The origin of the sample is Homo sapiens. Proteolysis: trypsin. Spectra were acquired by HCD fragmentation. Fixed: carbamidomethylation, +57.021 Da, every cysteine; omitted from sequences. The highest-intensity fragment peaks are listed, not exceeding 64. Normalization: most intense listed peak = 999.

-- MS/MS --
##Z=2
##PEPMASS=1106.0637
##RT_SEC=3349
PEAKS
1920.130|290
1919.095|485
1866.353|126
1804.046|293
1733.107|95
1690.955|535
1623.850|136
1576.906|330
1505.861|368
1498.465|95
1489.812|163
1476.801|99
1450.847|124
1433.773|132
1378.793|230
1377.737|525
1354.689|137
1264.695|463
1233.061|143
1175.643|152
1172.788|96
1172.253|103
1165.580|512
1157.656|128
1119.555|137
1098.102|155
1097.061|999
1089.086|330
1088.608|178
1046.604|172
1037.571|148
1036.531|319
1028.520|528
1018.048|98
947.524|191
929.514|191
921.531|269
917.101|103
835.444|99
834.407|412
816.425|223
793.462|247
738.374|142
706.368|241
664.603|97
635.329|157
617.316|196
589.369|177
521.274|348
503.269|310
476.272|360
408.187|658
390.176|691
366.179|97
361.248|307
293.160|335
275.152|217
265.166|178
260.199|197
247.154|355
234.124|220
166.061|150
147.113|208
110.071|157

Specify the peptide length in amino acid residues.
Residue count: 19.

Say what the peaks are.
mz,ion
147.113,y1
260.199,y2
361.248,y3
476.272,y4
1036.531,y9
1165.580,y10
1377.737,y12
1028.520,y18++
293.160,b2
408.187,b3
521.274,b4
834.407,b7
738.374,b13++
275.152,b2-H2O
390.176,b3-H2O
503.269,b4-H2O
617.316,b5-H2O
265.166,a2
1097.061,p-H2O++
366.179,int HDI
110.071,Imm-H

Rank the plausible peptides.
* (ac)-LHDINAQLVEDQGFLDTLK, probability 0.99

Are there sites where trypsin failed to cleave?
Zero missed sites.

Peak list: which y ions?
y1, y2, y3, y4, y9, y10, y12 and y18.